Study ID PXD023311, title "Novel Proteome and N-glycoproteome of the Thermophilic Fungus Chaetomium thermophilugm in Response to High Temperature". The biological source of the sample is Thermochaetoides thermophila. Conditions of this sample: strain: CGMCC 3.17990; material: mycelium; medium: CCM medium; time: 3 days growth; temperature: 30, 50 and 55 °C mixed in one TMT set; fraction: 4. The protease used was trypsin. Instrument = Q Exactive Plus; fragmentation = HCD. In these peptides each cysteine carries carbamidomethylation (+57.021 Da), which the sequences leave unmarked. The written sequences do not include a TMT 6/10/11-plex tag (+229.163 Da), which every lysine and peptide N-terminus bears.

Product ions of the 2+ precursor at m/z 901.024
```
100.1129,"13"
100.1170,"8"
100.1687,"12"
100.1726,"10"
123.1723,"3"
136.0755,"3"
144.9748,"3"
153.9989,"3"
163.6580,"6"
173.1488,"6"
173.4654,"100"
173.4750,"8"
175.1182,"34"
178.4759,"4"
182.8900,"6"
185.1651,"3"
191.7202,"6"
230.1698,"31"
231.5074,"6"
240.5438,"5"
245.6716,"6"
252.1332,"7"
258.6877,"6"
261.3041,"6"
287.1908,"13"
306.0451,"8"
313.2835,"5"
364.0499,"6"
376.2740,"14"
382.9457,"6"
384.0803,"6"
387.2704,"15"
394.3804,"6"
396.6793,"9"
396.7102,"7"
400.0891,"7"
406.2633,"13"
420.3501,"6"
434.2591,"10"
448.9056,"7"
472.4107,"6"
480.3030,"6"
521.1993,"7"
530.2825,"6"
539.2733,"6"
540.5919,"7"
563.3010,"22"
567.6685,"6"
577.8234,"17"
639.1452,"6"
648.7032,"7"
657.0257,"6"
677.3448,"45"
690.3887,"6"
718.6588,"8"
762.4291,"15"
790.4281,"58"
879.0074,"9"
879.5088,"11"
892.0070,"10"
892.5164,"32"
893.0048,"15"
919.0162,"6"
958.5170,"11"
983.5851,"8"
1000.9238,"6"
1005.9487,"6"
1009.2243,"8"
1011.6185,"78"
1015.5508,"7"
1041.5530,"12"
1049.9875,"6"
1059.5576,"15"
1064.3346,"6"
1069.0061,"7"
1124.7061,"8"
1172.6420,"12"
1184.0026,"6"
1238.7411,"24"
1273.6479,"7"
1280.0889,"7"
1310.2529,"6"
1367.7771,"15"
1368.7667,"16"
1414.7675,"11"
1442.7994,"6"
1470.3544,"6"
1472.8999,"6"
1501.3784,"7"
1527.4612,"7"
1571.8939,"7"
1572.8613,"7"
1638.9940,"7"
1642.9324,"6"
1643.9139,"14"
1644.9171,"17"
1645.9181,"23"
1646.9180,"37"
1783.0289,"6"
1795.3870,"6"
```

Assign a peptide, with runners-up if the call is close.
GFENLPATLLELVR
Confidence: 0.99

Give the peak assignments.
175.1182 [y1]; 230.1698 [whole tag]; 287.1908 [b1]; 387.2704 [y3]; 406.2633 [a2]; 434.2591 [b2]; 563.3010 [b3]; 677.3448 [b4]; 762.4291 [a5]; 790.4281 [b5]; 892.0070 [precursor-H2O++]; 892.5164 [precursor-NH3++]; 958.5170 [b7]; 1011.6185 [y9]; 1041.5530 [b8-H2O]; 1059.5576 [b8]; 1124.7061 [y10]; 1172.6420 [b9]; 1238.7411 [y11]; 1367.7771 [y12]; 1414.7675 [b11]

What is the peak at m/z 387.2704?
At m/z 387.2704 the ion is y3, which denotes the last 3 residues (LVR), charge 1+.